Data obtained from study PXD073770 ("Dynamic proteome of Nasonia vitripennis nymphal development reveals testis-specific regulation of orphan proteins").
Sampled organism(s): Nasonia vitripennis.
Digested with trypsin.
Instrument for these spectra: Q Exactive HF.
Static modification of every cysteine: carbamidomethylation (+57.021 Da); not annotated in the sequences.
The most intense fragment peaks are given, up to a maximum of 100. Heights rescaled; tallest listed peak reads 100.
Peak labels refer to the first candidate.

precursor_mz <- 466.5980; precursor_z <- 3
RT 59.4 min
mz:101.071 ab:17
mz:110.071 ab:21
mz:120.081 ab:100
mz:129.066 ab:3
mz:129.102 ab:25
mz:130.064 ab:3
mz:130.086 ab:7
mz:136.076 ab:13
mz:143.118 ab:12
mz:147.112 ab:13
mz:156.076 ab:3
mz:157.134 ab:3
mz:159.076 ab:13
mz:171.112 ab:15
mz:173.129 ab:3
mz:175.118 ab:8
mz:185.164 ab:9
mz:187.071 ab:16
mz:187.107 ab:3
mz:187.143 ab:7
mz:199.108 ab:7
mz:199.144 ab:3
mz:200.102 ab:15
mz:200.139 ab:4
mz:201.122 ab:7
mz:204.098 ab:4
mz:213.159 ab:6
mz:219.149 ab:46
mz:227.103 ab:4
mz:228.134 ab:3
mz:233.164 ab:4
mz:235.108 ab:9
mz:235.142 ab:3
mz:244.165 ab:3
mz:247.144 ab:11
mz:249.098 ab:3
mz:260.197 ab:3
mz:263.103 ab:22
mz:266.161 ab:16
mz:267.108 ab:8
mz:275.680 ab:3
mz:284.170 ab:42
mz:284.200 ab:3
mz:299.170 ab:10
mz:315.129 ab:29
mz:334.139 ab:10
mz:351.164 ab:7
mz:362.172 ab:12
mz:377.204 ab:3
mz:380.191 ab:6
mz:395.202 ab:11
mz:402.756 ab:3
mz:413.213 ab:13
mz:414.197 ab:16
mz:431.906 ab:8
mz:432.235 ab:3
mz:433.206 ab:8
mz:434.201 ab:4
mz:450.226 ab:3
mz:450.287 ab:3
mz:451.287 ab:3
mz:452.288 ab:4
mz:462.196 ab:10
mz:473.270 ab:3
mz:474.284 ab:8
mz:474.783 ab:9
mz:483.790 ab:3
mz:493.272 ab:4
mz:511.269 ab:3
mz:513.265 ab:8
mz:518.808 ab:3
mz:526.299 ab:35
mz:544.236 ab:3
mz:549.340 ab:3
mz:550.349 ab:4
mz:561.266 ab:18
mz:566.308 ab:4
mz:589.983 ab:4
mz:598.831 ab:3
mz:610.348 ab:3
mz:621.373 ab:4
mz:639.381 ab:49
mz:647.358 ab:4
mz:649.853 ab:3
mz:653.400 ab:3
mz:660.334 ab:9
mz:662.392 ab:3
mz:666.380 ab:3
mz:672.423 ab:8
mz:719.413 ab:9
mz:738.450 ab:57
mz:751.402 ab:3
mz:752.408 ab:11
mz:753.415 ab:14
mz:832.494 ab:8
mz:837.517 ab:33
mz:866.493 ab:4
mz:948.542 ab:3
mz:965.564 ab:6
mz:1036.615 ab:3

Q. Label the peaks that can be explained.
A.
  147.11 y1
  284.17 y2
  413.21 y3
  526.30 y4
  639.38 y5
  738.45 y6
  837.52 y7
  965.56 y8
  1036.62 y9
  518.81 y9++
  649.85 y11++
  247.14 b2
  362.17 b3
  433.21 b4
  561.27 b5
  660.33 b6
  129.10 y1-H2O
  130.09 y1-NH3
  266.16 y2-H2O
  395.20 y3-H2O
  621.37 y5-H2O
  948.54 y8-NH3
  474.28 y8-H2O++
  474.78 y8-NH3++
  544.24 b5-NH3
  219.15 a2
  159.08 internal DA-CO
  185.16 internal VI-CO
  187.07 internal DA
  199.14 internal VV
  200.10 internal AQ
  200.14 internal QV-CO
  213.16 internal VI
  228.13 internal QV
  235.11 internal FD-CO
  249.10 internal EH-H2O
  263.10 internal FD
  267.11 internal EH
  299.17 internal AQV
  315.13 internal DAQ
  334.14 internal FDA
  380.19 internal LEH
  414.20 internal DAQV
  462.20 internal FDAQ
  101.07 immonium Q
  110.07 immonium H
  120.08 immonium F

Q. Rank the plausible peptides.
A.
#1 VFDAQVVILEHK, 0.99

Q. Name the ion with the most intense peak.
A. The annotation at m/z 120.081 is immonium F, which stands for the immonium ion of phenylalanine.

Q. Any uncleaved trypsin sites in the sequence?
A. No missed sites.

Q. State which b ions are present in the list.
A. b2, b3, b4, b5 and b6.